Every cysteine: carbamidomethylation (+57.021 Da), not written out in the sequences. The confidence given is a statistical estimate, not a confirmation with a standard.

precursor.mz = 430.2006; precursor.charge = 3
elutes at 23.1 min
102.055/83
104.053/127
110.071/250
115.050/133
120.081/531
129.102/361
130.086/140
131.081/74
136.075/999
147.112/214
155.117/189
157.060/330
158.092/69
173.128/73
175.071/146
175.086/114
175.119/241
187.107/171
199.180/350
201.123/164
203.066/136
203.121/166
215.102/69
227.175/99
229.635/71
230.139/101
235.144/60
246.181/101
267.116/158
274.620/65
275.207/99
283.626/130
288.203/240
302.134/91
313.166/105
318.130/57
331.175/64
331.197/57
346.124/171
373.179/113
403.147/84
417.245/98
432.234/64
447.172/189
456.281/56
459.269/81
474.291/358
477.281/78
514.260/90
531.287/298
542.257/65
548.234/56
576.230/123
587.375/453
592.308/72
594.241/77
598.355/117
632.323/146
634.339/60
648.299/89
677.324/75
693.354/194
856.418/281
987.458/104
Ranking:
1) SDVMYTDW[Oxidation]KK, 90%
Mods: oxidation on W8; Precursor mass error: -0.4 ppm; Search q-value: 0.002; Taxon: Homo sapiens; Precursor neutral mass: 1287.580 Da; Stretches of unproven order: S1-D2
Assigned peaks: Y immonium 136.08; y1-H2O 129.10; y6 856.42; y1 147.11; y5 693.35; a2 175.07; y1-NH3 130.09; b2 203.07; M immonium 104.05; y7 987.46; y2 275.21; b3 302.13; y3-H2O 459.27; y3 477.28; y4 592.31

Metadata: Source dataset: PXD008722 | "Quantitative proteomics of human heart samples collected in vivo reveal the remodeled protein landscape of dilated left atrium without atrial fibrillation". The biological source of the sample is Homo sapiens. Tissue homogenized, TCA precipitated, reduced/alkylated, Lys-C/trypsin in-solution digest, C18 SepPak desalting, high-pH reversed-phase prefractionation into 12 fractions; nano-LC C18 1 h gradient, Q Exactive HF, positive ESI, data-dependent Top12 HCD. Recorded for this sample: material: right atrium biopsy; clinical group: mitral valve regurgitation; fraction: 3. Cleaved with trypsin. Fragmented by HCD.